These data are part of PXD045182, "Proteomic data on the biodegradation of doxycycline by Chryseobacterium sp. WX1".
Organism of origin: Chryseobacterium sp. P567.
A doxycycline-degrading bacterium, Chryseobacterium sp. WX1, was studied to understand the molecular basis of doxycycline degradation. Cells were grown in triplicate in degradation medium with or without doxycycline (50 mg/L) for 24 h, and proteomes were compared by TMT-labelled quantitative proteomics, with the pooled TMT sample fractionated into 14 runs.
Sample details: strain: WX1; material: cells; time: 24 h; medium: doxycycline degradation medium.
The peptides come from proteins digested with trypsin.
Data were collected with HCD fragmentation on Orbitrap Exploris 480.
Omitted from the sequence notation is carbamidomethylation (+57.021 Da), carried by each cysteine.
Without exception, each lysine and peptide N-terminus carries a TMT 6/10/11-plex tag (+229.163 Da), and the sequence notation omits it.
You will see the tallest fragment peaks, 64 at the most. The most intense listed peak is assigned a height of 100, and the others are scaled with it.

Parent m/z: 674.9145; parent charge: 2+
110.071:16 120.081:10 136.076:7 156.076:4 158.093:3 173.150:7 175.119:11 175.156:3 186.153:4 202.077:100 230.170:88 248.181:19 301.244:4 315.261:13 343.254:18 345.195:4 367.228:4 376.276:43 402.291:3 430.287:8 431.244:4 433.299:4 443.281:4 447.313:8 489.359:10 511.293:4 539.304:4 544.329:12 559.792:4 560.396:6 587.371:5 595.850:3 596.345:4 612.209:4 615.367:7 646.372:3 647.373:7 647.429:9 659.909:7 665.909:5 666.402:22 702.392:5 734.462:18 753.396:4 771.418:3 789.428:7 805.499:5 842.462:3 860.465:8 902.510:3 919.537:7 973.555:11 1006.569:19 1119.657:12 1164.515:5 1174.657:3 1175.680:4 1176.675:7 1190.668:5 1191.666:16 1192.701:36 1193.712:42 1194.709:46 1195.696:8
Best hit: LSNASSALK
How sure: very high
Close rivals: nothing close
Modified residues: only the fixed ones | Chemical formula: C53[13C]8H107N13[15N]2O18 | Calculated mass: 1347.8128 Da | Mass error: +1.2 ppm | Share of listed intensity explained: 43% | From protein: Efflux RND transporter periplasmic adaptor subunit (EU348_05795, A0A411DK57) | Residues: 163-171 | Observed mass: 1347.814 Da | Cleavage: one end was not made by the enzyme | Residues whose order the peaks leave open: none
Fragment assignments:
110.071 16 unassigned
120.081 10 unassigned
136.076 7 unassigned
156.076 4 unassigned
158.093 3 unassigned
173.150 7 unassigned
175.119 11 unassigned
175.156 3 unassigned
186.153 4 unassigned
202.077 100 unassigned
230.170 88 whole tag
248.181 19 unassigned
301.244 4 unassigned
315.261 13 a(1)+
343.254 18 b(1)+
345.195 4 unassigned
367.228 4 unassigned
376.276 43 y(1)+
402.291 3 a(2)+
430.287 8 b(2)+
431.244 4 unassigned
433.299 4 unassigned
443.281 4 unassigned
447.313 8 unassigned
489.359 10 y(2)+
511.293 4 unassigned
539.304 4 unassigned
544.329 12 b(3)+
559.792 4 unassigned
560.396 6 y(3)+
587.371 5 a(4)+
595.850 3 unassigned
596.345 4 unassigned
612.209 4 unassigned
615.367 7 b(4)+
646.372 3 unassigned
647.373 7 unassigned
647.429 9 y(4)+
659.909 7 unassigned
665.909 5 prec-H2O++
666.402 22 prec-NH3++
702.392 5 b(5)+
734.462 18 y(5)+
753.396 4 unassigned
771.418 3 b(6)-H2O+
789.428 7 b(6)+
805.499 5 y(6)+
842.462 3 b(7)-H2O+
860.465 8 b(7)+
902.510 3 y(7)-NH3+
919.537 7 y(7)+
973.555 11 b(8)+
1006.569 19 y(8)+
1119.657 12 unassigned
1164.515 5 unassigned
1174.657 3 unassigned
1175.680 4 unassigned
1176.675 7 unassigned
1190.668 5 unassigned
1191.666 16 unassigned
1192.701 36 unassigned
1193.712 42 unassigned
1194.709 46 unassigned
1195.696 8 unassigned